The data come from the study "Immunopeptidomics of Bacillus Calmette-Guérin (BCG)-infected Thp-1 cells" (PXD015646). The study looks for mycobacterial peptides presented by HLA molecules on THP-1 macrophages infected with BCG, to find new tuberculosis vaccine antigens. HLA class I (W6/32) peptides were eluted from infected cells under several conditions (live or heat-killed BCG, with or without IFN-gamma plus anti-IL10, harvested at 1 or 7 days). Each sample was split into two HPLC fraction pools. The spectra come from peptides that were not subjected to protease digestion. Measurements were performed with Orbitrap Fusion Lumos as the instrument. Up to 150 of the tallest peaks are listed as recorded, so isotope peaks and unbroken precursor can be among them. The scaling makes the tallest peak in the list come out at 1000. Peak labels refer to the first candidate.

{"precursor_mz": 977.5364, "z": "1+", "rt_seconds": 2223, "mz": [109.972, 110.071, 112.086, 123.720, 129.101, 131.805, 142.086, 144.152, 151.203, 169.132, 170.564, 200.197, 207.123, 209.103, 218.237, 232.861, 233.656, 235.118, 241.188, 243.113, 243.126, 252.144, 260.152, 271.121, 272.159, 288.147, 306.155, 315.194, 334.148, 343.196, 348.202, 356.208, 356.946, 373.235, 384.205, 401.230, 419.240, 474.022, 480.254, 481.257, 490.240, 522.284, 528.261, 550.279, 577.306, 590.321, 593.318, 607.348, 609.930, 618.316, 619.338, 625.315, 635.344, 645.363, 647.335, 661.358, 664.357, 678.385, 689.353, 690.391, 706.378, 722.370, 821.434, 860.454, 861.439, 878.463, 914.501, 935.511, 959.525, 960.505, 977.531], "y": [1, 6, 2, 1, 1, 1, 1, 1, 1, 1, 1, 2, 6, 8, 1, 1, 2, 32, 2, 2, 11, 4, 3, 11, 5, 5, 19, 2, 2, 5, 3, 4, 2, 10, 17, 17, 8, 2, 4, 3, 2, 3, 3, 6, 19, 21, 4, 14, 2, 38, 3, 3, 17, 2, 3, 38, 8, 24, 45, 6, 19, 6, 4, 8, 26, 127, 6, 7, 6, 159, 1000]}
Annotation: 110.071 = immonium H, 112.086 = immonium R-NH3, 207.123 = PH-CO internal, 209.103 = HA internal, 235.118 = PH internal, 260.152 = a_2, 272.159 = y_3, 288.147 = b_2, 306.155 = PHA internal, 343.196 = y_4, 348.202 = LPH internal, 373.235 = a_3, 401.230 = b_3, 419.240 = LPHA internal, 480.254 = y_5, 577.306 = y_6, 607.348 = a_5, 618.316 = b_5-NH3, 635.344 = b_5, 678.385 = a_6, 689.353 = b_6-NH3, 690.391 = y_7, 706.378 = b_6, 821.434 = y_8, 860.454 = b_8, 959.525 = parent-H2O, 960.505 = parent-NH3, 977.531 = parent
ID: RMLPHAPGV (prob. 0.99)
Chemical formula: C43H72N14O10S
Theoretical neutral mass: 976.5277 Da
Error: +1.5 ppm
Backbone bonds with an ion: 7 of 8